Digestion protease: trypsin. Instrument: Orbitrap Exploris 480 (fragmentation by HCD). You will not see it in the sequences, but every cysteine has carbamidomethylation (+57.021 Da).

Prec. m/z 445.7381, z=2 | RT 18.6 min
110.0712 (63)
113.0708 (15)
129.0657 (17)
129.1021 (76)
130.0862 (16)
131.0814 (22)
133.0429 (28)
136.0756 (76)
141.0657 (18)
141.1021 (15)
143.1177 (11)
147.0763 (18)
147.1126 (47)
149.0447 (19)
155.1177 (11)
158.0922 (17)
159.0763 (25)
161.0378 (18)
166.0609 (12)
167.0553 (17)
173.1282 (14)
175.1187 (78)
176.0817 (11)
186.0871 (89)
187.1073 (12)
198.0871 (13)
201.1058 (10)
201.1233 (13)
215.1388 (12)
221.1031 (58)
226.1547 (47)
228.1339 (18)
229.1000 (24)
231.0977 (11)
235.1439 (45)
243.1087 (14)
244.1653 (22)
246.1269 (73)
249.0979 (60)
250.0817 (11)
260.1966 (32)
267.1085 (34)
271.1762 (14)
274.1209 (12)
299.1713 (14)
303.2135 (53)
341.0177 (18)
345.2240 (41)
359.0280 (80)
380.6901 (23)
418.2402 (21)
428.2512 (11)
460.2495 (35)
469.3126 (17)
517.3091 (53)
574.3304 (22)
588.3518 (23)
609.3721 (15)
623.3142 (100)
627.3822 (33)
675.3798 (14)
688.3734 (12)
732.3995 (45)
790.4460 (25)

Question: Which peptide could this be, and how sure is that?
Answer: GTGSAGATIR 99%

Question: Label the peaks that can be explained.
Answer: 175.1187 [y(1)]; 517.3091 [y(5)]; 588.3518 [y(6)]; 675.3798 [y(7)]; 732.3995 [y(8)]; 159.0763 [b(2)]; 158.0922 [y(1)-NH3]; 271.1762 [y(2)-NH3]; 141.0657 [b(2)-H2O]; 198.0871 [b(3)-H2O]; 131.0814 [a(2)]

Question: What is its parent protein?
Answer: Phosphoglucomutase-1 (PGM1, Q08DP0), residues 506 to 515.

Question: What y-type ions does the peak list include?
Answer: y1, y5, y6, y7 and y8.

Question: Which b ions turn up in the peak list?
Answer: b2.